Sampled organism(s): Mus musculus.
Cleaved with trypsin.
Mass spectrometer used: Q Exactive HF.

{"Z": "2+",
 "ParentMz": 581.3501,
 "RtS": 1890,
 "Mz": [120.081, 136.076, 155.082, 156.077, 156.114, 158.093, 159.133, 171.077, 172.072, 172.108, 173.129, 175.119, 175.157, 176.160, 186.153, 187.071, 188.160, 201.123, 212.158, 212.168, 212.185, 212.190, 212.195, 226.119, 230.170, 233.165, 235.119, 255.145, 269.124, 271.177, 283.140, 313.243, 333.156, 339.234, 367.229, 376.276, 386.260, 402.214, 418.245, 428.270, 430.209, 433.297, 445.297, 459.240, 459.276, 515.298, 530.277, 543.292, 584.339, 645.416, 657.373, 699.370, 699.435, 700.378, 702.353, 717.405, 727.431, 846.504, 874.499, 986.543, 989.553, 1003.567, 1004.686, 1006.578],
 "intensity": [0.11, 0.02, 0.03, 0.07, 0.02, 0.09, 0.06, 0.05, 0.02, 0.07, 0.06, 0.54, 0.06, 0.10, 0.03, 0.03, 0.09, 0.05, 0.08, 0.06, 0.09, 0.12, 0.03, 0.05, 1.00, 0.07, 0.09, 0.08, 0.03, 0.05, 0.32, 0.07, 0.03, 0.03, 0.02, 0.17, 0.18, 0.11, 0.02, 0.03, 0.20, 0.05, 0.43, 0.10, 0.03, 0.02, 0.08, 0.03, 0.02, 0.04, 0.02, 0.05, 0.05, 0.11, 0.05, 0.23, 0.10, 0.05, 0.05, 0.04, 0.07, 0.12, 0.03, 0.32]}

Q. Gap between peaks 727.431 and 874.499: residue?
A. Gap 147.068: phenylalanine (F), residue mass 147.068.

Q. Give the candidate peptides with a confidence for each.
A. SK[TMT6plex]PGQFIR
How sure: 95%

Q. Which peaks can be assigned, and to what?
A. 175.119 = y1, 717.405 = y6, 445.297 = b2, 727.431 = b5, 874.499 = b6, 158.093 = y1-NH3, 271.177 = y2-NH3, 418.245 = y3-NH3, 700.378 = y6-NH3, 428.270 = b2-NH3, 699.435 = a5, 846.504 = a6, 283.140 = internal-PGQ, 333.156 = internal-GQF, 430.209 = internal-PGQF, 543.292 = internal-PGQFI, 120.081 = imm(F), 230.170 = cleaved tag

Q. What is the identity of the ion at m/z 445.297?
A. The ion b2 accounts for m/z 445.297: the first 2 residues (SK), charge 1+.

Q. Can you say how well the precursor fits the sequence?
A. -1.1 ppm, based on a calculated m/z of 581.3507.